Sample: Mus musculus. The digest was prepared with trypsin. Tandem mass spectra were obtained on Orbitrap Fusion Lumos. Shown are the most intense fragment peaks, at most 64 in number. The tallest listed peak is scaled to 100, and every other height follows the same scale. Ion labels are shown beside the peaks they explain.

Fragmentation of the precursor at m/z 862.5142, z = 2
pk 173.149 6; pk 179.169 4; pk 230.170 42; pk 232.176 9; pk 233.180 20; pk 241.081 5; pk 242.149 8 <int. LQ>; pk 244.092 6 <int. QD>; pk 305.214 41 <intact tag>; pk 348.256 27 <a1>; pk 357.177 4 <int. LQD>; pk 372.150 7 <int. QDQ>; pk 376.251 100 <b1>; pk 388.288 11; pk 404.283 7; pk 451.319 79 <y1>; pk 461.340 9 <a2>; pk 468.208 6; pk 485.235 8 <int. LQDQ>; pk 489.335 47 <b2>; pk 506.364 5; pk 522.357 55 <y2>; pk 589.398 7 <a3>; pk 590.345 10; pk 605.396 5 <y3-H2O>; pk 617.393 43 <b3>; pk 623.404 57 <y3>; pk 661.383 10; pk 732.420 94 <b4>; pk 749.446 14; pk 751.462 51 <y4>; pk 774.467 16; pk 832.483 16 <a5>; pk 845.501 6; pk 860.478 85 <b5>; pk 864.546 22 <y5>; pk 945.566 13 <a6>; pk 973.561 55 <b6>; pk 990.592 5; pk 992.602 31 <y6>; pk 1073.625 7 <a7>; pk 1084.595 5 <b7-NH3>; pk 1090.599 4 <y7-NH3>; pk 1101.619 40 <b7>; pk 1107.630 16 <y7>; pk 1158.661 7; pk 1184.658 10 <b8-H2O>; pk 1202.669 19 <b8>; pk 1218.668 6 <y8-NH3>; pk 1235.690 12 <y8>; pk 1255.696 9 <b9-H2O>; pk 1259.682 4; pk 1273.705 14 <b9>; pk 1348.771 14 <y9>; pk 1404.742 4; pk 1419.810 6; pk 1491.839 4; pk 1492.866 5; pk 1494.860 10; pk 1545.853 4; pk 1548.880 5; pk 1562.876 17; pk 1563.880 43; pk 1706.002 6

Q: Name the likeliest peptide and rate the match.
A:
  (tmtpro)-ALQDQIQTAK(tmtpro) (very high)